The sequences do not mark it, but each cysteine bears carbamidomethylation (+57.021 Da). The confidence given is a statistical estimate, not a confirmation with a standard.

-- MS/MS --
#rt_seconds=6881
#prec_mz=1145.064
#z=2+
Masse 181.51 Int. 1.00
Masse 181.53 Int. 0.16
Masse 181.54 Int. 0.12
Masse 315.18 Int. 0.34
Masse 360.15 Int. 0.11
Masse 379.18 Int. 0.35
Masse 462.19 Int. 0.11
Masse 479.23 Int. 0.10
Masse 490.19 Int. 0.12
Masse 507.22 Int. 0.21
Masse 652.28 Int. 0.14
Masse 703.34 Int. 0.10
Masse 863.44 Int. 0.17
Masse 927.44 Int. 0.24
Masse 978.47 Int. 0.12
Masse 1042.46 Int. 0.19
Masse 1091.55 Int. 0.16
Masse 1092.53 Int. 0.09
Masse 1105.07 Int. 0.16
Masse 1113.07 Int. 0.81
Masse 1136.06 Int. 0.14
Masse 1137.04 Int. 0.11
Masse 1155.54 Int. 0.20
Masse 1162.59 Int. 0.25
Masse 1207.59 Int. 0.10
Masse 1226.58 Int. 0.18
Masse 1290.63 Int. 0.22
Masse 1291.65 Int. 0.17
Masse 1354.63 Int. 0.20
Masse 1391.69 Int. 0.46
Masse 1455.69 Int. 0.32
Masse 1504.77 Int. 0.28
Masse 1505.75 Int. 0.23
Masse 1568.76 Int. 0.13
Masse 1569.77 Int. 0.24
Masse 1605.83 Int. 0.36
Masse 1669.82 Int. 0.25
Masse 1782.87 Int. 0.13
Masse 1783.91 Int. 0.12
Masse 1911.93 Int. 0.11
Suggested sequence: STGNFLTLTQAIDKFSADGM(+15.99)R [0.99]
Mods: oxidation on M20
Calculated monoisotopic mass: 2288.1107 Da
Explained intensity: 72%
Backbone bonds with an ion: 12 of 20
Protein match: Leucine--tRNA ligase, cytoplasmic (LARS1, Q9P2J5)
Species: Homo sapiens
Observed mass: 2288.113 Da
Residues the ladder does not order: S1-N4, K14-F15, S16-D18, G19-R21
Fragment annotation: 315.18 y3-CH4SO; 360.15 b4; 379.18 y3; 479.23 a5; 490.19 b5-NH3; 507.22 b5; 652.28 y6; 703.34 b7-H2O; 863.44 y8-CH4SO; 927.44 y8; 978.47 y9-CH4SO; 1042.46 y9; 1091.55 y10-CH4SO; 1092.53 y20-H2O^2+; 1113.07 precursor-CH4SO^2+; 1136.06 precursor-H2O^2+; 1155.54 y10; 1162.59 y11-CH4SO; 1226.58 y11; 1354.63 y12; 1391.69 y13-CH4SO; 1455.69 y13; 1504.77 y14-CH4SO; 1568.76 y14; 1569.77 y14 M+1; 1605.83 y15-CH4SO; 1669.82 y15; 1782.87 y16; 1911.93 y17-H2O

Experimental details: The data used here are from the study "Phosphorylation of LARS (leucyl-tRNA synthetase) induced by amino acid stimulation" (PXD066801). Origin (species): Homo sapiens. Sample details: strain: HEK293T; material: cells; genotype: overexpression of FLAG-tagged LARS; extract: anti-FLAG affinity purification, in-gel digest of LARS band. Proteins were subjected to digestion with trypsin. The instrument was Orbitrap Eclipse.